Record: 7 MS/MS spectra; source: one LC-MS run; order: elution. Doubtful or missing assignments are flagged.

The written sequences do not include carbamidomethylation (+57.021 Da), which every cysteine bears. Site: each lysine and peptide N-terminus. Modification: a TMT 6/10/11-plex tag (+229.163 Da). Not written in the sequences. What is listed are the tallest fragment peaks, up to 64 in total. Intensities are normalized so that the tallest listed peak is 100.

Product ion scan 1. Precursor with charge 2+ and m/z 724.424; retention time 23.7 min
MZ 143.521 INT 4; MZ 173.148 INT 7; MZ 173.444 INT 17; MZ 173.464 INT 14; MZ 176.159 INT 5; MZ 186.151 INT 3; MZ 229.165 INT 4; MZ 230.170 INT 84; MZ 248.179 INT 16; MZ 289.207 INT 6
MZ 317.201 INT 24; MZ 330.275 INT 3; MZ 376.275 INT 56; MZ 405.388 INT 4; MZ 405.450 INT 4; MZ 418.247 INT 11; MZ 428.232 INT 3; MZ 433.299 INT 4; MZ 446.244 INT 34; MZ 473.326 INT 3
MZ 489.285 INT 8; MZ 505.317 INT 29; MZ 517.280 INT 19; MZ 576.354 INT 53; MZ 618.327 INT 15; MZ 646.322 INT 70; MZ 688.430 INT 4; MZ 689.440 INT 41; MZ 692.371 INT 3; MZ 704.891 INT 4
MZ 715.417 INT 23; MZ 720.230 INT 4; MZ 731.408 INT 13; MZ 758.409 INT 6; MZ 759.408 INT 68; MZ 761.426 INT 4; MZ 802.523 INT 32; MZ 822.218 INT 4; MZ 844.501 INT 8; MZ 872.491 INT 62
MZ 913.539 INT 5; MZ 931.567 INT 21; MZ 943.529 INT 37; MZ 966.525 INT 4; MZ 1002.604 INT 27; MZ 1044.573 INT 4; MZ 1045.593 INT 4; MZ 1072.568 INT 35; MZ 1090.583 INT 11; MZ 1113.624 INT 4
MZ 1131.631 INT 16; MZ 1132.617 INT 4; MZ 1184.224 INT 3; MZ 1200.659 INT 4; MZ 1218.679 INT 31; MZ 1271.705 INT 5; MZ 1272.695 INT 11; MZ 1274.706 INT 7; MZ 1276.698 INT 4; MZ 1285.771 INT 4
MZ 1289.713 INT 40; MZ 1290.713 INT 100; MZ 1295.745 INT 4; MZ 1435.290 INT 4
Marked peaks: 376.28 = y1, 505.32 = y2, 576.35 = y3, 689.44 = y4, 802.52 = y5, 931.57 = y6, 1002.60 = y7, 317.20 = b1, 446.24 = b2, 517.28 = b3, 646.32 = b4, 759.41 = b5, 872.49 = b6, 943.53 = b7, 1072.57 = b8, 1113.62 = y8-18, 428.23 = b2-18, 289.21 = a1, 418.25 = a2, 489.29 = a3, 618.33 = a4, 731.41 = a5, 844.50 = a6, 1044.57 = a8, 715.42 = precursor-18^2, 230.17 = tag ion
Top hit: SEAELLAEK
How sure: 0.99
Bonds covered: 8 of 8; Residues whose order the peaks leave open: none

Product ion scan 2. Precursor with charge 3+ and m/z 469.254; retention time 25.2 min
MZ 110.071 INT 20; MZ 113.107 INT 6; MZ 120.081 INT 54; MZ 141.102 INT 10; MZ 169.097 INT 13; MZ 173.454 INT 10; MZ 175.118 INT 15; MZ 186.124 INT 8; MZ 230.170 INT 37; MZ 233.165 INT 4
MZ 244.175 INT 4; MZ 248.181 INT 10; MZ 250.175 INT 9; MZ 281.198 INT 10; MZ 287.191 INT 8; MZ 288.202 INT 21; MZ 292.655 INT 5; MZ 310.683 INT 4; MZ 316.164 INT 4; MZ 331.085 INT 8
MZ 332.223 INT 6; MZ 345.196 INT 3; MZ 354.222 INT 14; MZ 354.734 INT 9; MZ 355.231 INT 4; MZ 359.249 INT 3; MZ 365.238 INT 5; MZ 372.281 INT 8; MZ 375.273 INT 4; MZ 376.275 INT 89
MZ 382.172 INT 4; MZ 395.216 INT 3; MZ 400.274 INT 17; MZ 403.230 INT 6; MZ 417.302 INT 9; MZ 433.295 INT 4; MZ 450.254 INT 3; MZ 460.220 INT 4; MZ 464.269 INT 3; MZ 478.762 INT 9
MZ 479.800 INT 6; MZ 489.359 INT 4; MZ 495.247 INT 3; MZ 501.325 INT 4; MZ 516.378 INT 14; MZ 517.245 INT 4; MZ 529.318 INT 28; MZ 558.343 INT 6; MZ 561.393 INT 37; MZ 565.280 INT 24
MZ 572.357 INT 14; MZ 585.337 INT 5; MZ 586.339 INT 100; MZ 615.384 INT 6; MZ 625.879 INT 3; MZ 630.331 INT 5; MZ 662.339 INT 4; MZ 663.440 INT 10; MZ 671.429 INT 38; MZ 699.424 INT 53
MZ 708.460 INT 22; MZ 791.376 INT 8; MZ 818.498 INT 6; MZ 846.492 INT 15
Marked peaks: 175.12 = y1, 288.20 = y2, 403.23 = y3, 615.38 = y5, 287.19 = b1, 450.25 = b2, 565.28 = b3, 662.34 = b4, 791.38 = b5, 230.17 = tag ion
Top hit: GYDPEVIDIR
How sure: 0.90
Bonds covered: 8 of 9; Residues whose order the peaks leave open: V6-I7

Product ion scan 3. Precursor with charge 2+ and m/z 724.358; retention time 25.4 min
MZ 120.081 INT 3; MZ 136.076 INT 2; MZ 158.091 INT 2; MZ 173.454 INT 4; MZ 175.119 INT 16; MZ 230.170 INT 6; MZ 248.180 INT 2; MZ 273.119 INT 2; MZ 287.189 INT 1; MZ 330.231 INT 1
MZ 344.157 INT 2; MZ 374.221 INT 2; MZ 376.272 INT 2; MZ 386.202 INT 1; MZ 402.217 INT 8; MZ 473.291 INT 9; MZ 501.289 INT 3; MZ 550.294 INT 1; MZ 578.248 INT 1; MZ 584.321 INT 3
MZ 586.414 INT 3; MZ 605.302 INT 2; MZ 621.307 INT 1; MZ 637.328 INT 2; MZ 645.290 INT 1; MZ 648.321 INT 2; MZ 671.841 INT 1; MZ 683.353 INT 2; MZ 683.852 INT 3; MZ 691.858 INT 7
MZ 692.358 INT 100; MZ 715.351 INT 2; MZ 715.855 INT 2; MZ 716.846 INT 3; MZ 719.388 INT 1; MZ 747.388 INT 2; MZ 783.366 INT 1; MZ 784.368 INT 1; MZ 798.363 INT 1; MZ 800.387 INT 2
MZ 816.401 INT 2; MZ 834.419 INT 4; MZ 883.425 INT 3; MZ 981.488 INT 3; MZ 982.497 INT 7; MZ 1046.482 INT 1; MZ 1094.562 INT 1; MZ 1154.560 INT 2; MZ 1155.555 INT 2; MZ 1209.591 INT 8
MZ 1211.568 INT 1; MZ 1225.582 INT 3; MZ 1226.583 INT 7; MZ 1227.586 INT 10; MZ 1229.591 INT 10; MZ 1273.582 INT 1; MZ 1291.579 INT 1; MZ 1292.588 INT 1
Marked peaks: 175.12 = y1, 550.29 = y4, 637.33 = y5, 800.39 = y6, 1046.48 = y8, 287.19 = b1, 402.22 = b2, 501.29 = b3, 648.32 = b4, 1273.58 = b9, 158.09 = y1-17, 273.12 = y2-17, 386.20 = y3-17, 783.37 = y6-17, 883.43 = y7-64, 982.50 = y8-64, 584.32 = b4-64, 747.39 = b5-64, 834.42 = b6-64, 981.49 = b7-64, 1094.56 = b8-64, 1209.59 = b9-64, 374.22 = a2, 473.29 = a3, 692.36 = precursor-64^2, 715.35 = precursor-18^2, 715.86 = precursor-17^2, 120.08 = imm. F, 136.08 = imm. Y, 230.17 = tag ion, 784.37 = y6-17 isotope
Top hit: GDVM[+15.9949]YSFLDR
How sure: 0.99
Bonds covered: 7 of 9; Residues whose order the peaks leave open: F7-D9

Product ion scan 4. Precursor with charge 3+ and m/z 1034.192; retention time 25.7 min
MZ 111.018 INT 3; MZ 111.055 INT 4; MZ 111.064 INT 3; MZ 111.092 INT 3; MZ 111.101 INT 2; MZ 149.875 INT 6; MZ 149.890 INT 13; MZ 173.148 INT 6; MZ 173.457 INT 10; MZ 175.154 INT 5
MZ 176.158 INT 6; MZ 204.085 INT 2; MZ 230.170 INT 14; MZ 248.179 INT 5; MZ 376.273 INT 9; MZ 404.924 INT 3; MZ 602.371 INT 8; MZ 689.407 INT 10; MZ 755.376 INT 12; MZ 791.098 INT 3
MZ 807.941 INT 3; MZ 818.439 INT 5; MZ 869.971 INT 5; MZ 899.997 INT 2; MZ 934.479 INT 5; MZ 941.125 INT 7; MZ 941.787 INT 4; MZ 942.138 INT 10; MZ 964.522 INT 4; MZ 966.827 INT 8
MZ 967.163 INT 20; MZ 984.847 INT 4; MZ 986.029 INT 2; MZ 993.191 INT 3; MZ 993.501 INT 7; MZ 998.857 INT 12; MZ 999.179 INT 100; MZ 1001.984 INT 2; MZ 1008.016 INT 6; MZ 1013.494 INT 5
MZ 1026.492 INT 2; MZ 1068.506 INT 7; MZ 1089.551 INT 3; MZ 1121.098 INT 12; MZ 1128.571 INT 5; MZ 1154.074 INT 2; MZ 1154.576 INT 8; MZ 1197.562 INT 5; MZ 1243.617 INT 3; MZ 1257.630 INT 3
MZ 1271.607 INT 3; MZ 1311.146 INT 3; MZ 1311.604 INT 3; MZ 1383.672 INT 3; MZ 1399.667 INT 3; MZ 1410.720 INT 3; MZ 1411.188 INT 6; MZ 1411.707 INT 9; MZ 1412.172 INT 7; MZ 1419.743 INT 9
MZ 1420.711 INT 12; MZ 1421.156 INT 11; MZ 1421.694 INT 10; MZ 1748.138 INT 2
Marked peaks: none made
Top hit: unknown

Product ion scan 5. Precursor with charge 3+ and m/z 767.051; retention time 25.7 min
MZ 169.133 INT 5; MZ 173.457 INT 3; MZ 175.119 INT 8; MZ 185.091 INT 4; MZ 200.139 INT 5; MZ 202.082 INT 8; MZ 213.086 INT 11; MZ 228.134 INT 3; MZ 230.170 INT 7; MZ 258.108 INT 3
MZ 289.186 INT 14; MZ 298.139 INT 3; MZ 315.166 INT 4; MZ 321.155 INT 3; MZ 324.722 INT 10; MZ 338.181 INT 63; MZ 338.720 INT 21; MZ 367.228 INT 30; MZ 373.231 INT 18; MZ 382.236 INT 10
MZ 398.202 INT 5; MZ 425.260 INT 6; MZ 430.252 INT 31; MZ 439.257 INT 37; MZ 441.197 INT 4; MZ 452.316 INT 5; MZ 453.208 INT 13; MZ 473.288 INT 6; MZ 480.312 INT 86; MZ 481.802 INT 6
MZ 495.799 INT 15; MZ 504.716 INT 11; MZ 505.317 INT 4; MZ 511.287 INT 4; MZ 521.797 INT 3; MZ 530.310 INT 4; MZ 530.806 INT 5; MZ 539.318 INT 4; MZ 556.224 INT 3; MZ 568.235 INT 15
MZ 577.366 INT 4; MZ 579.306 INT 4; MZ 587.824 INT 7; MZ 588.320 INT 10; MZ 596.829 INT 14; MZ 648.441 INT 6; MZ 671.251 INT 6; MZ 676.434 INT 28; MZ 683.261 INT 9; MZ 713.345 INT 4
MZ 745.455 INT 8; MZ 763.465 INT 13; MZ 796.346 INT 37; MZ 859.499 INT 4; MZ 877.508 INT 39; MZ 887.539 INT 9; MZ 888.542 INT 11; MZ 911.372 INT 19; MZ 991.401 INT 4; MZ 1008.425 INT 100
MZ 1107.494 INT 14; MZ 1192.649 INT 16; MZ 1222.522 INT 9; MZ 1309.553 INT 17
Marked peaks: 175.12 = y1, 338.18 = y2, 453.21 = y3, 568.24 = y4, 683.26 = y5, 796.35 = y6, 911.37 = y7, 1008.43 = y8, 504.72 = y8^2, 1107.49 = y9, 1222.52 = y10, 1309.55 = y11, 367.23 = b1, 480.31 = b2, 577.37 = b3, 289.19 = b3^2, 676.43 = b4, 338.72 = b4^2, 763.47 = b5, 382.24 = b5^2, 877.51 = b6, 439.26 = b6^2, 495.80 = b7^2, 539.32 = b8^2, 1192.65 = b9, 596.83 = b9^2, 321.16 = y2-17, 991.40 = y8-17, 745.46 = b5-18, 373.23 = b5-18^2, 859.50 = b6-18, 430.25 = b6-18^2, 530.31 = b8-18^2, 530.81 = b8-17^2, 587.82 = b9-18^2, 588.32 = b9-17^2, 452.32 = a2, 648.44 = a4, 185.09 = internal-PD-28, 200.14 = internal-NI-28, 202.08 = internal-SN, 213.09 = internal-PD, 228.13 = internal-NI, 315.17 = internal-SNI, 398.20 = internal-PVSN, 441.20 = internal-PDLD, 511.29 = internal-PVSNI, 556.22 = internal-PDLDD, 671.25 = internal-PDLDDD, 230.17 = tag ion
Top hit: HLPVSNISDVPDLDDDYR
How sure: 0.99
Bonds covered: 17 of 17; Residues whose order the peaks leave open: none

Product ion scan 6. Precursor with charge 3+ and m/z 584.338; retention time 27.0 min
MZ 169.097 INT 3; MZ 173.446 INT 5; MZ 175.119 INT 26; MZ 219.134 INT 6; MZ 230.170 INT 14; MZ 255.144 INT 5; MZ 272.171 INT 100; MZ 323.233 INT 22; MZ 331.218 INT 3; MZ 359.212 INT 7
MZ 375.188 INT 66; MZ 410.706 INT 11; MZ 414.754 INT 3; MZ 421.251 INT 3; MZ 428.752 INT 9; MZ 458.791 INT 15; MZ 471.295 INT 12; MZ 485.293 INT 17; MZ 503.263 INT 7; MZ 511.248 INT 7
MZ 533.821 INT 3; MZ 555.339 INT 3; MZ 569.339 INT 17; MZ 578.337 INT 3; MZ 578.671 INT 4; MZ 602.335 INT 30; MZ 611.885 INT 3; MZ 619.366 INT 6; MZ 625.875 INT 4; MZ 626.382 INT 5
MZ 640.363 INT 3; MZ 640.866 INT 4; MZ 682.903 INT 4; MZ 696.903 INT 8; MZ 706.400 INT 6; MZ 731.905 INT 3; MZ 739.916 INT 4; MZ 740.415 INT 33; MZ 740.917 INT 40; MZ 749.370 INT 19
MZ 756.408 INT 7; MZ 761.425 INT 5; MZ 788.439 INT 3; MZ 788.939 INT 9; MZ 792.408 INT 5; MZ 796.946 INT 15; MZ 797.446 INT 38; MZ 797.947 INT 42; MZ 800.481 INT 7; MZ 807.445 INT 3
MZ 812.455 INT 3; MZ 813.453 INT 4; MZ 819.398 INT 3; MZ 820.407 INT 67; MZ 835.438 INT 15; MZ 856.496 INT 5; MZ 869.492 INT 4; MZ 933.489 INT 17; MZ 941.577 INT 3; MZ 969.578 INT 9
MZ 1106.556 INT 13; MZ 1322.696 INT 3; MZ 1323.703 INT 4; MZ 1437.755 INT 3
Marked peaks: 175.12 = y1, 323.23 = y3^2, 458.79 = y6^2, 640.36 = y9^2, 696.90 = y10^2, 359.21 = b1, 619.37 = b3, 706.40 = b4, 835.44 = b5, 1106.56 = b8, 800.48 = y5-17, 331.22 = a1, 807.45 = a5, 578.34 = precursor-18^3, 578.67 = precursor-17^3, 230.17 = tag ion, 640.87 = y9^2 isotope
Top hit: ELFSEVGDLKR
How sure: 0.90
Bonds covered: 7 of 10; Residues whose order the peaks leave open: V6-D8, L9-K10

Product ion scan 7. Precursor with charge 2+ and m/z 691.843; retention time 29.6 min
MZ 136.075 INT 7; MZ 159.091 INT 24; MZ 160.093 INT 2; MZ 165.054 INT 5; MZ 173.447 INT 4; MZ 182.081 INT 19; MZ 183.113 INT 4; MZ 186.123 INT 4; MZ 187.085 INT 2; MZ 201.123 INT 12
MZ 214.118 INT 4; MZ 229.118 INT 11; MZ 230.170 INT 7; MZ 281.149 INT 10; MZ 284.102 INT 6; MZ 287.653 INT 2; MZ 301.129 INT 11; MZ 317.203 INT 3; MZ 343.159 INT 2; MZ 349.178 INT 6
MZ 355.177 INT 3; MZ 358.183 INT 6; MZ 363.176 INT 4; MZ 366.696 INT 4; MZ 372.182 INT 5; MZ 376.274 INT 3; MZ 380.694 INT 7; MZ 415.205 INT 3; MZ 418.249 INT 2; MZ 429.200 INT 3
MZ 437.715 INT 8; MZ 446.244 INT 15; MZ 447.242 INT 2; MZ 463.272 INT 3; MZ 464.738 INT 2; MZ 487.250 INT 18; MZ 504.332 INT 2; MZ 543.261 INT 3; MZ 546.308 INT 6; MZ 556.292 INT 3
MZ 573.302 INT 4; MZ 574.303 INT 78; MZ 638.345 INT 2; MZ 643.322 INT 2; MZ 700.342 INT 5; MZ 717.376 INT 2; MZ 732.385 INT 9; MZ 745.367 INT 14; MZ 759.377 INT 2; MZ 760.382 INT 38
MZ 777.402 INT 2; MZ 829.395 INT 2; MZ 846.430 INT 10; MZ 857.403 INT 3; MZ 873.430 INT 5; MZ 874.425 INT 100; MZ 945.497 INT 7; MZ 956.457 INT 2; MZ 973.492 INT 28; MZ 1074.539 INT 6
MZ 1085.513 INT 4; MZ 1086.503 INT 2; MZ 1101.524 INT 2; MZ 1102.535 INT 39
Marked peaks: 182.08 = y1, 281.15 = y2, 317.20 = b1, 446.24 = b2, 574.30 = b3, 760.38 = b4, 874.43 = b5, 973.49 = b6, 1102.54 = b7, 556.29 = b3-18, 857.40 = b5-17, 956.46 = b6-17, 1085.51 = b7-17, 418.25 = a2, 546.31 = a3, 732.39 = a4, 846.43 = a5, 945.50 = a6, 1074.54 = a7, 186.12 = internal-NV-28, 201.12 = internal-VE-28, 214.12 = internal-NV, 229.12 = internal-VE, 301.13 = internal-WN, 343.16 = internal-NVE, 136.08 = imm. Y, 159.09 = imm. W, 230.17 = tag ion, 160.09 = imm. W isotope
Top hit: SEQWNVEVY
How sure: 0.99
Bonds covered: 8 of 8; Residues whose order the peaks leave open: none

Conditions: Taxon: Arabidopsis thaliana. Experimental condition: material: seedling. Proteolysis: trypsin. MS2 spectra: HCD, acquired on Q Exactive.